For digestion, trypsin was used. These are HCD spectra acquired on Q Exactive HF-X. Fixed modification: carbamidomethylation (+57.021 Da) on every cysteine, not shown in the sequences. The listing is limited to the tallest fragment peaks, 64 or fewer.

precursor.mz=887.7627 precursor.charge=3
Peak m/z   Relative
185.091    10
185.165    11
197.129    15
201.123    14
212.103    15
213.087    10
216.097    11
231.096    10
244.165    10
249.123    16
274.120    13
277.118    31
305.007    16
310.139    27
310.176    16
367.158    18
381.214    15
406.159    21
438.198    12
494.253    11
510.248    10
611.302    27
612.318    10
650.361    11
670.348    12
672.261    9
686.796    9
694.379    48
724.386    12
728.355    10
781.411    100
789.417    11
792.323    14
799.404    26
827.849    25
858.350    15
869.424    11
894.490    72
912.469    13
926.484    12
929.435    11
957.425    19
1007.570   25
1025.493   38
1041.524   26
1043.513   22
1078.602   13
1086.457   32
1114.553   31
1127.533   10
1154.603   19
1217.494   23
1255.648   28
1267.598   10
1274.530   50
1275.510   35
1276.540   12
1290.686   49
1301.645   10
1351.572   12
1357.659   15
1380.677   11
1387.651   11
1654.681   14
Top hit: SSSWWSHVEMGPPDAILGITEAYK
Estimated probability: 0.99
Modified residues: none
Calculated monoisotopic mass: 2660.2581 Da
Bonds covered: 15 of 23
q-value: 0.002
Explained peaks: 185.091: int PD-CO, 213.087: int PD, 231.096: int TE, 310.139: int PPD, 310.176: y_2, 367.158: int GPPD, 381.214: y_3, 510.248: y_4, 611.302: y_5, 694.379: y_13++, 724.386: y_6, 781.411: y_7, 792.323: b_14++, 827.849: b_15++, 858.350: b_7, 894.490: y_8, 957.425: b_8, 1007.570: y_9, 1078.602: y_10, 1086.457: b_9, 1217.494: b_10, 1274.530: b_11, 1290.686: y_12, 1654.681: b_15